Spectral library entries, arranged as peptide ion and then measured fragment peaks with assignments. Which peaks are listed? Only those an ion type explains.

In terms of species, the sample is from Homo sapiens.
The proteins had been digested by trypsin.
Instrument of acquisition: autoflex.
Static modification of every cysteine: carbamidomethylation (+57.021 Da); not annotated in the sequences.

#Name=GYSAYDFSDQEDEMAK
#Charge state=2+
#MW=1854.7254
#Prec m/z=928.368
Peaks
(193.10, 19)(a2) (221.09, 23)(b2) (361.15, 95)(b4-H2O) (379.16, 44)(b4) (437.16, 18)(int. SAYD) (478.24, 19)(y4)
(524.21, 35)(b5-H2O) (657.25, 72)(b6) (739.30, 36)(y12²⁺) (774.81, 34)(y13²⁺) (804.32, 100)(b7) (818.32, 34)(y14²⁺)
(818.83, 42)(y14²⁺ isotope) (850.35, 20)(y7) (919.37, 34)(p-H2O²⁺) (919.84, 19)(p-NH3²⁺) (965.38, 78)(y8) (1052.43, 27)(y9)
(1314.52, 82)(y11)
Match confidence: 99%

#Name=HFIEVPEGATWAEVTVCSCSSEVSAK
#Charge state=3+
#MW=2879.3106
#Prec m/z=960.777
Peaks
(218.15, 9)(y2) (305.18, 37)(y3) (533.29, 39)(y5) (620.33, 21)(y6) (626.33, 100)(b5) (657.78, 11)(y12²⁺)
(669.82, 62)(b12²⁺) (707.32, 35)(y13²⁺) (707.36, 19)(y7) (734.35, 22)(b13²⁺) (734.85, 31)(b13²⁺ isotope) (783.88, 37)(b14²⁺)
(784.38, 54)(b14²⁺ isotope) (825.40, 35)(b15-H2O²⁺) (834.40, 43)(b15²⁺) (867.38, 26)(y8) (874.92, 41)(b16-H2O²⁺) (875.43, 86)(b16-H2O²⁺ isotope)
(954.42, 74)(y9) (955.43, 76)(y9 isotope) (963.95, 26)(b17²⁺) (1114.45, 48)(y10) (1213.52, 11)(y11) (1214.52, 13)(y11 isotope)
(1314.57, 11)(y12) (1315.57, 14)(y12 isotope) (1338.64, 13)(b12)
Match confidence: 99%

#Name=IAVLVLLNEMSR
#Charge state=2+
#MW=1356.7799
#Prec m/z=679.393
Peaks
(284.20, 38)(b3) (369.28, 8)(a4) (397.28, 17)(b4) (425.31, 5)(int. VLVL) (481.26, 7)(y8²⁺) (522.23, 6)(y4)
(587.33, 5)(y10²⁺) (609.43, 19)(b6) (636.27, 21)(y5) (749.36, 74)(y6) (862.44, 100)(y7) (961.51, 79)(y8)
(1074.60, 30)(y9) (1173.66, 11)(y10)
Match confidence: 99%

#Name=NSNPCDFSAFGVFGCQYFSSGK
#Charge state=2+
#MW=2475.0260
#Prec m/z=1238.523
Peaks
(378.20, 95)(y4) (493.19, 59)(int. FGCQ) (525.26, 94)(y5) (660.24, 59)(a6) (688.23, 74)(b6) (816.38, 91)(y7)
(835.31, 82)(b7) (904.32, 79)(b8-H2O) (922.34, 36)(b8) (993.38, 31)(b9) (1080.97, 67)(y19²⁺) (1122.44, 37)(b10-H2O)
(1140.43, 78)(b10) (1172.99, 41)(y21-NH3²⁺) (1180.51, 100)(y10) (1181.49, 76)(y21²⁺) (1229.53, 90)(p-H2O²⁺)
Match confidence: 99%